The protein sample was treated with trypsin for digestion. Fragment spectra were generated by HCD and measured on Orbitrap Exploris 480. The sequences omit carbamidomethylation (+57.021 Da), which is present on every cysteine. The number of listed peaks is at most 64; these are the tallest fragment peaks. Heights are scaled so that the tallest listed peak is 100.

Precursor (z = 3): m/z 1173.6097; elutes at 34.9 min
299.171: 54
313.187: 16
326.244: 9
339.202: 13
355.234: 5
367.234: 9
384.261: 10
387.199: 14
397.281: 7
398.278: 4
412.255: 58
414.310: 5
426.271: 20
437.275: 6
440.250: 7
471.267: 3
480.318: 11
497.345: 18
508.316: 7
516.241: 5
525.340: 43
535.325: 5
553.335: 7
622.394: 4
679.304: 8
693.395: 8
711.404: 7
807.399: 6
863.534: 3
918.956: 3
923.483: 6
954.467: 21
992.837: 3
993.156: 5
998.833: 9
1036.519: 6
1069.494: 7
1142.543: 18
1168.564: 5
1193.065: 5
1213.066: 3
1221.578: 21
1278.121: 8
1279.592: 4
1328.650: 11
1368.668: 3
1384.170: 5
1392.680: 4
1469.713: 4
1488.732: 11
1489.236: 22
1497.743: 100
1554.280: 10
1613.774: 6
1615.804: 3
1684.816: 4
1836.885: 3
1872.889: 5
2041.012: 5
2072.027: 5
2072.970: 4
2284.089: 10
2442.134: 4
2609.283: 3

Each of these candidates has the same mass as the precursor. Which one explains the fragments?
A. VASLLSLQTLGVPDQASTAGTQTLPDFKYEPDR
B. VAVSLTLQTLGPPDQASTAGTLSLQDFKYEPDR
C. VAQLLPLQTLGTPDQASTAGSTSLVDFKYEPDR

C, namely VAQLLPLQTLGTPDQASTAGSTSLVDFKYEPDR.

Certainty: 99%
Explained peaks: y(3) (387.20), y(4) (516.24), y(5) (679.30), y(6) (807.40), y(7) (954.47), y(8) (1069.49), y(9) (1168.56), y(11) (1368.67), y(12) (1469.71), y(14) (1613.77), y(15) (1684.82), y(17) (1872.89), y(19) (2072.03), y(21) (2284.09), y(21)++ (1142.54), y(22)++ (1193.07), y(23) (2442.13), y(23)++ (1221.58), y(24)++ (1278.12), y(25)++ (1328.65), y(26)++ (1392.68), y(28)++ (1497.74), y(29)++ (1554.28), b(3) (299.17), b(4) (412.26), b(5) (525.34), b(6) (622.39), b(8) (863.53), y(23)-NH3++ (1213.07), y(26)-NH3++ (1384.17), y(28)-H2O++ (1488.73), y(28)-NH3++ (1489.24), b(5)-NH3 (508.32), a(4) (384.26), a(5) (497.35), AQL internal (313.19), PLQ internal (339.20), QLL internal (355.23), AQLL internal (426.27), PLQT internal (440.25), PLQTL internal (553.34)